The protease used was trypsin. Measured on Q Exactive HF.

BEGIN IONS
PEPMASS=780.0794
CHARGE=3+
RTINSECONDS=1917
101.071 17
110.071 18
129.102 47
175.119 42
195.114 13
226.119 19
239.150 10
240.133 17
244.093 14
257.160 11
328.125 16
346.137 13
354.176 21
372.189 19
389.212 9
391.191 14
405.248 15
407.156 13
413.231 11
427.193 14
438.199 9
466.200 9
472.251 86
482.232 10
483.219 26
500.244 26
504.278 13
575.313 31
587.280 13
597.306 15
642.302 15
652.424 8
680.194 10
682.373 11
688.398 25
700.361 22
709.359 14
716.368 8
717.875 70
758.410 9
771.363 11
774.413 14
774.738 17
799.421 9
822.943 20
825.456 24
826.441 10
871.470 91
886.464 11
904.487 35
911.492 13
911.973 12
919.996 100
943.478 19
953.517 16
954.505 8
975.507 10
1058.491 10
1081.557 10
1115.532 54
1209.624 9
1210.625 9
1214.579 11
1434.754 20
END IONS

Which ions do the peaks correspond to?
175.12 (y1+), 391.19 (y3+), 504.28 (y4+), 575.31 (y5+), 688.40 (y6+), 825.46 (y7+), 413.23 (y7++), 953.52 (y8+), 1209.62 (y10+), 1434.75 (y12+), 717.88 (y12++), 774.41 (y13++), 822.94 (y14++), 871.47 (y15++), 920.00 (y16++), 257.16 (b2+), 372.19 (b3+), 500.24 (b4+), 904.49 (b8+), 709.36 (y12-NH3++), 975.51 (y17-NH3++), 239.15 (b2-H2O+), 240.13 (b2-NH3+), 354.18 (b3-H2O+), 482.23 (b4-H2O+), 483.22 (b4-NH3+), 472.25 (a4+), 195.11 (internal-PP), 226.12 (internal-QP), 244.09 (internal-QD), 405.25 (internal-PPPL), 438.20 (internal-DQPP), 101.07 (Imm-Q), 110.07 (Imm-H), 1210.63 (y10+ M+1)

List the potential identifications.
KQDQPPPLPQQQQHLALSER
Confidence in the match: confident, 99%

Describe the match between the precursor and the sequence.
m/z (calc) = 780.0803; error = -1.1 ppm.

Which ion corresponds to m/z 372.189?
Peak m/z 372.189 -> b3+: the first 3 residues (KQD), charge 1+.

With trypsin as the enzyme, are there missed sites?
Total missed: 1 (after K1).